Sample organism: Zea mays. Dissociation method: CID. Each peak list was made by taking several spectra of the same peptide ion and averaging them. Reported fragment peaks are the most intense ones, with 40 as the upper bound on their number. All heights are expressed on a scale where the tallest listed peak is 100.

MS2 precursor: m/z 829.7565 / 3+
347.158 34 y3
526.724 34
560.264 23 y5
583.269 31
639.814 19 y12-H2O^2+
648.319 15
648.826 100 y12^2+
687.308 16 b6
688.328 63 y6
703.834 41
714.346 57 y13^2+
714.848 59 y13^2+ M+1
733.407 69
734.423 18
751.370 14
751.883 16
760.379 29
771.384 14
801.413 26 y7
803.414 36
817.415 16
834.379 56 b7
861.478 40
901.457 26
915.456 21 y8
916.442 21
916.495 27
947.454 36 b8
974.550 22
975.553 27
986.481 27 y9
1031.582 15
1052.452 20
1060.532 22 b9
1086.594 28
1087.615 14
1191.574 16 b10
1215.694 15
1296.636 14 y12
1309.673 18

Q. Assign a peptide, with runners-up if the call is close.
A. {"LSDIEEFILMPNVANLQNVGDR": "very strong, 99%"}

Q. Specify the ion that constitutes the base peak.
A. The ion observed at m/z 648.826 is y12^2+. It represents the last 12 residues (PNVANLQNVGDR), charge 2+.

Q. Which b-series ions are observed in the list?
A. b6, b7, b8, b9 and b10.

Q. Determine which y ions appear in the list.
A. y3, y5, y6, y7, y8, y9, y12 and y13.

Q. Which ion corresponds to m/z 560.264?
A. For m/z 560.264, the assignment is y5: the last 5 residues (NVGDR), charge 1+.